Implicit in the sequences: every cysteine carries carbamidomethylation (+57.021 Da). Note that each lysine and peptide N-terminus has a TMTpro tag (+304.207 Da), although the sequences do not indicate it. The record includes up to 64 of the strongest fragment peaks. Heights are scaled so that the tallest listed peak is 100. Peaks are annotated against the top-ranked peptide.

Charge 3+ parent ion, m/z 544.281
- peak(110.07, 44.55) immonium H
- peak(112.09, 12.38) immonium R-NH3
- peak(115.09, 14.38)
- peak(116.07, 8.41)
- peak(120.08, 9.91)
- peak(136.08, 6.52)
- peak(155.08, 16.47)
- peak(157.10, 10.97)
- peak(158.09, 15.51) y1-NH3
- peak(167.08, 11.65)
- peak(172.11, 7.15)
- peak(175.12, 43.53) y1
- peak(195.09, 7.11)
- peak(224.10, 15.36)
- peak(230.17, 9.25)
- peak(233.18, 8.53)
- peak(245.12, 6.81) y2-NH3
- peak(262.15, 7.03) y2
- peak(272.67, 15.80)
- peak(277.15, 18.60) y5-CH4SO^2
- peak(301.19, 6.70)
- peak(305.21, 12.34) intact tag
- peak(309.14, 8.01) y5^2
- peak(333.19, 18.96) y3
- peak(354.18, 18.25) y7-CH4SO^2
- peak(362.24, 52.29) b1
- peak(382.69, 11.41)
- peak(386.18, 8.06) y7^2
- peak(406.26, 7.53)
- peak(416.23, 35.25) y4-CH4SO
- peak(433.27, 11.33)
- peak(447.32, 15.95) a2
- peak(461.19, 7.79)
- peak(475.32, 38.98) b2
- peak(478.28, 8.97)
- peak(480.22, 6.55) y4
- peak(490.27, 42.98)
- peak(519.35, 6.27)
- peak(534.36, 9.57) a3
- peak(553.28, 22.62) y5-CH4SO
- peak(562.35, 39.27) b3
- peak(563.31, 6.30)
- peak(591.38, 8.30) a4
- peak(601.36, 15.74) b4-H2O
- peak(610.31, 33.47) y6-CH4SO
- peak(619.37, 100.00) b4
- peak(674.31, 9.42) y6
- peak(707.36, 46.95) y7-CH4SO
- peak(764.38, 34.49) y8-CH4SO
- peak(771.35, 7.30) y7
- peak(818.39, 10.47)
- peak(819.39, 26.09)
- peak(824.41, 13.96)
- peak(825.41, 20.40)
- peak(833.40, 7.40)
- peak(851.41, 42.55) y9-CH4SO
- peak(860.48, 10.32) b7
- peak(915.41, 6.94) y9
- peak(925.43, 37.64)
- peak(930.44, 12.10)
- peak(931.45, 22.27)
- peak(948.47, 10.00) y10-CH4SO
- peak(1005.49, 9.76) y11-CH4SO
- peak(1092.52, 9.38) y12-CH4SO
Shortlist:
1. GLSGPSGPGHM[Oxidation]ASR | 99%
Molecular formula: C61[13C]7H112N20[15N]2O22S
Bonds covered: 12 of 13
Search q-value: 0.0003
Protein: Scaffold attachment factor B2 (SAFB2, Q14151)
Protein positions: 884-897
Order not shown by the fragments: S6-G7

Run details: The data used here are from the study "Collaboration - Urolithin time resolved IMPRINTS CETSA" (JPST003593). The sample derives from Homo sapiens. The sample: strain: HEK293; material: cells; fraction: 8. Digestion enzyme: trypsin. Setup: Q Exactive, HCD.